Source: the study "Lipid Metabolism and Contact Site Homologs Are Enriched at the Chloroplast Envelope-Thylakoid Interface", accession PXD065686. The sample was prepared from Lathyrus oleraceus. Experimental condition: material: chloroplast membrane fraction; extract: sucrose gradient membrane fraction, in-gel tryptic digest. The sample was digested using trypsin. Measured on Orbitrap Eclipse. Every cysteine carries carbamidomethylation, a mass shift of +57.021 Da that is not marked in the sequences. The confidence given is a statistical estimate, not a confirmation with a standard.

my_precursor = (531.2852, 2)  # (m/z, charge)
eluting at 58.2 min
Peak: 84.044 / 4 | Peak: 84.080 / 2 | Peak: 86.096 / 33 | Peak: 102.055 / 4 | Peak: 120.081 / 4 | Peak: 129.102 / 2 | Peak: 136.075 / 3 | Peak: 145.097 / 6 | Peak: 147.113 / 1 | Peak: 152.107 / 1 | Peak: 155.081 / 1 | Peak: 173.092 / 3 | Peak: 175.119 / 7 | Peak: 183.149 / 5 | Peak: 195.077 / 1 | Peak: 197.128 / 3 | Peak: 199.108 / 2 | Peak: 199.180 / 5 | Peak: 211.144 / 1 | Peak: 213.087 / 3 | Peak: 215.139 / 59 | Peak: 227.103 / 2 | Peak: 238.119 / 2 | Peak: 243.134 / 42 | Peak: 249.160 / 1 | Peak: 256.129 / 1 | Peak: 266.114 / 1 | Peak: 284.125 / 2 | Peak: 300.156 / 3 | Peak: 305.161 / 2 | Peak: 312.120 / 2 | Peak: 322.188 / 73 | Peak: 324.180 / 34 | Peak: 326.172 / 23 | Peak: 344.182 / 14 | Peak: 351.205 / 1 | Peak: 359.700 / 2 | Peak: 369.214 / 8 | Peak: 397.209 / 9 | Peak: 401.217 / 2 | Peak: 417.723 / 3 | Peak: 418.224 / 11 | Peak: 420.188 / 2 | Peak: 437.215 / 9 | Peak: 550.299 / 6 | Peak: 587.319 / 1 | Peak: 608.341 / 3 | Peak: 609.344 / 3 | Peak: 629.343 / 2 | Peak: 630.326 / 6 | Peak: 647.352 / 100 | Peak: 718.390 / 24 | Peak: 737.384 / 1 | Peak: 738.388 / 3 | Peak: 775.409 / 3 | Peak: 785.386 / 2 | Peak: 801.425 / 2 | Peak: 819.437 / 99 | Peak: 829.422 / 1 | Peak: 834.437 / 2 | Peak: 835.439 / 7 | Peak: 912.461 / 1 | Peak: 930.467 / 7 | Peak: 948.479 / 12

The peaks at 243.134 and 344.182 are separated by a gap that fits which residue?
The residue mass of threonine (T) is 101.048, which matches the gap of 101.048.

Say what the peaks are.
* 175.119 = y1 +R
* 322.188 = y2 +F
* 437.215 = y3 +D
* 550.299 = y4 +I
* 647.352 = y5 +P
* 324.180 = y5++
* 718.390 = y6 +A
* 359.700 = y6++
* 819.437 = y7 +T
* 948.479 = y8 +E
* 243.134 = b2 +LE
* 344.182 = b3 +T
* 305.161 = y2-NH3
* 420.188 = y3-NH3
* 629.343 = y5-H2O
* 630.326 = y5-NH3
* 801.425 = y7-H2O
* 401.217 = y7-H2O++
* 930.467 = y8-H2O
* 326.172 = b3-H2O
* 397.209 = b4-H2O
* 215.139 = a2
* 145.097 = int. TA-CO
* 155.081 = int. TA-H2O
* 173.092 = int. TA
* 183.149 = int. PI-CO
* 211.144 = int. PI
* 84.044 = imm E-H2O
* 86.096 = imm L/I
* 102.055 = imm E
* 120.081 = imm F

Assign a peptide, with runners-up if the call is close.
{"LETAPIDFR": "99%"}

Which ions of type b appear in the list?
b2 and b3.

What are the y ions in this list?
y1, y2, y3, y4, y5, y6, y7 and y8.

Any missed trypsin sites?
None present.